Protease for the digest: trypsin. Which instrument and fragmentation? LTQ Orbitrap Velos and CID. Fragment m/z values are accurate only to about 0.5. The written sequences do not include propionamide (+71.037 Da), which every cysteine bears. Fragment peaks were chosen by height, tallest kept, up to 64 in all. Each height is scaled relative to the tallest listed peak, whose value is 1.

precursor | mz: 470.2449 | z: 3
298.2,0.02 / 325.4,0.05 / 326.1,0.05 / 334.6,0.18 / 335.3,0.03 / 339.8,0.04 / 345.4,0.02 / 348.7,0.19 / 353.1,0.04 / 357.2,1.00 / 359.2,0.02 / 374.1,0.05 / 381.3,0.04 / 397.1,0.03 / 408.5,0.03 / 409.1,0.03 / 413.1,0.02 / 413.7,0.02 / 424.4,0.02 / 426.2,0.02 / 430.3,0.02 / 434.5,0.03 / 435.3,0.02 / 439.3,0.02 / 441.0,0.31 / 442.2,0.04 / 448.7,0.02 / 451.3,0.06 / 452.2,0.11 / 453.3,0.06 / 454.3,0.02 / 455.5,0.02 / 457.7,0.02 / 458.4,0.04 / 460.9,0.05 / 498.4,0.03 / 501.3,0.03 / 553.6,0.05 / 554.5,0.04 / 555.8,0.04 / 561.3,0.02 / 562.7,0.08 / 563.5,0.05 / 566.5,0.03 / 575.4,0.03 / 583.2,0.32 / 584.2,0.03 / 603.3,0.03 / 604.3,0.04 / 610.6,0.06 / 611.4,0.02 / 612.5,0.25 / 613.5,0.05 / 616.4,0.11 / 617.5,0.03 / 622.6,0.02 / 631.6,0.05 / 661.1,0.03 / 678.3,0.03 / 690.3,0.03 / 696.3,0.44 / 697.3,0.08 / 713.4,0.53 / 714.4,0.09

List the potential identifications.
{"HSWGDLPDAGLIK": 0.99}

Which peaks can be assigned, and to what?
y7^2+ 357.2, y4 430.3, y5 501.3, b5 583.2, b5 isotope 584.2, y6 616.4, y6 isotope 617.5, b6 696.3, b6 isotope 697.3, y7 713.4, y7 isotope 714.4

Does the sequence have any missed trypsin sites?
No site was missed.

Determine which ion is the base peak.
Ion: y7^2+. m/z: 357.2. Corresponds to the last 7 residues (PDAGLIK), charge 2+.